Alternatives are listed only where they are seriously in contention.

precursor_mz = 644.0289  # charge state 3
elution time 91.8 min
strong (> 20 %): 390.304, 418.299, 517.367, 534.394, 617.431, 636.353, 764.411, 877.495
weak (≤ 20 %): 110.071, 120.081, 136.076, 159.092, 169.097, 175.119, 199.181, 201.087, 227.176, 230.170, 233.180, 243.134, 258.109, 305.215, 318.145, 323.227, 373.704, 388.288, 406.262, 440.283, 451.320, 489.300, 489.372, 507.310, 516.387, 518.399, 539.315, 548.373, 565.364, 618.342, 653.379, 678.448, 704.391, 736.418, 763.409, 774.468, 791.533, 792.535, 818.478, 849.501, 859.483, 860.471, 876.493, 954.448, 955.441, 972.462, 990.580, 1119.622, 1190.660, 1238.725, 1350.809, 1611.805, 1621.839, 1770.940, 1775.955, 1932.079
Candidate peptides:
  QSLIDWNNPAIINK(tmtpro): 50%
Observed mass: 1929.065 Da
Peaks accounted for:
ion	m/z
y2	565.364
tag ion	305.215
y1	451.320
y3	678.448
immonium W	159.092
b8-NH3	954.448
y4	791.533

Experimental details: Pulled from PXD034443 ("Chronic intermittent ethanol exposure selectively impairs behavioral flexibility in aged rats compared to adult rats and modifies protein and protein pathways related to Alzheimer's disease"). Biological source: Rattus norvegicus. The sample: material: hippocampus; time: young adult (8 weeks old at start); tmt mix: ethanol gavage and water gavage rats; fraction: 4. The proteins had been digested by trypsin. The instrument used was Q Exactive HF.